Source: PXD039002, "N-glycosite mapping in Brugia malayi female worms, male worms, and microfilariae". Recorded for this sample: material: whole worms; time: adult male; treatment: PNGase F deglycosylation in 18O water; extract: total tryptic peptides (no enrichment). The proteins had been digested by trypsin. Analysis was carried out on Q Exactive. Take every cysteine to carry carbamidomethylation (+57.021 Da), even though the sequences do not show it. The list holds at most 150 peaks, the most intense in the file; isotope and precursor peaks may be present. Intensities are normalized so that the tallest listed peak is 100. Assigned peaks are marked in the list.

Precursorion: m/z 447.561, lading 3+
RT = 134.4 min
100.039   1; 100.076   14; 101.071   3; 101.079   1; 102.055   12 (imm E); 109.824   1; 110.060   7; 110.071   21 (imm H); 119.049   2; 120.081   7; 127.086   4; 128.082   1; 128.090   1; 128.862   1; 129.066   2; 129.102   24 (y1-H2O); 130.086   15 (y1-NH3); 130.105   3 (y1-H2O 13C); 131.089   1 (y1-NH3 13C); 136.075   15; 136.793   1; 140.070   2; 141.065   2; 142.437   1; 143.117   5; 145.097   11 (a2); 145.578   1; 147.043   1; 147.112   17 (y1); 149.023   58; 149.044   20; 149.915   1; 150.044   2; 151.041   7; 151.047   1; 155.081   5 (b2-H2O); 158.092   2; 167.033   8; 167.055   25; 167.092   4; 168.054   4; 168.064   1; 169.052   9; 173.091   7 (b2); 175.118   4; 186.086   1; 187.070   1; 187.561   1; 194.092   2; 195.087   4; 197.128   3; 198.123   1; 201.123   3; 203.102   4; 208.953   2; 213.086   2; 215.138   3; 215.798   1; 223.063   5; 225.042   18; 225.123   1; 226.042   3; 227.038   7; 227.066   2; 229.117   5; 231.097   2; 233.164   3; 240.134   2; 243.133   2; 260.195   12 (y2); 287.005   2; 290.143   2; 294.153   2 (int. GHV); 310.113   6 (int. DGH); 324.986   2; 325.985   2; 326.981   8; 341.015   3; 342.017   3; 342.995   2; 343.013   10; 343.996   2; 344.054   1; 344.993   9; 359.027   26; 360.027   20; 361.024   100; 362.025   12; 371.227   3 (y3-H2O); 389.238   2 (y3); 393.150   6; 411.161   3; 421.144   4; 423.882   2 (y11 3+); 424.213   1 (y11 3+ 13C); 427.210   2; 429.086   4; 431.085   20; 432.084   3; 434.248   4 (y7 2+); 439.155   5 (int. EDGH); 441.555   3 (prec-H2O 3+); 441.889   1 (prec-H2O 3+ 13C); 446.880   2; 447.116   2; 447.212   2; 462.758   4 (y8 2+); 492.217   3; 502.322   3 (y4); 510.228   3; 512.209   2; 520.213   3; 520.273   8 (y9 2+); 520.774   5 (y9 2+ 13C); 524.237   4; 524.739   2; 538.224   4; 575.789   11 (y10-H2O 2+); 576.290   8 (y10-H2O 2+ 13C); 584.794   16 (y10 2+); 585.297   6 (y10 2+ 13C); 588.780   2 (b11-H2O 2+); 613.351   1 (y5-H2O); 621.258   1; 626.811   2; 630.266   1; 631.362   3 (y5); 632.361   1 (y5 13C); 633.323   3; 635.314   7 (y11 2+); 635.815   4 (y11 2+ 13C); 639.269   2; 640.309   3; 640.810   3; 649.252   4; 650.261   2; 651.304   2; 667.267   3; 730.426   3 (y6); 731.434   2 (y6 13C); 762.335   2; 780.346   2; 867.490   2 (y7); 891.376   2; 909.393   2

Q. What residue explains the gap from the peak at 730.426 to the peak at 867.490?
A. A gap of 137.064 fits histidine (H), residue mass 137.059.

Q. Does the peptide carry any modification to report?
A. No modification to report.

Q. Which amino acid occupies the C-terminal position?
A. The residue is lysine (K).

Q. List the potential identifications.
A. ATEDGHVEIELK
Estimated confidence: near certain, 99%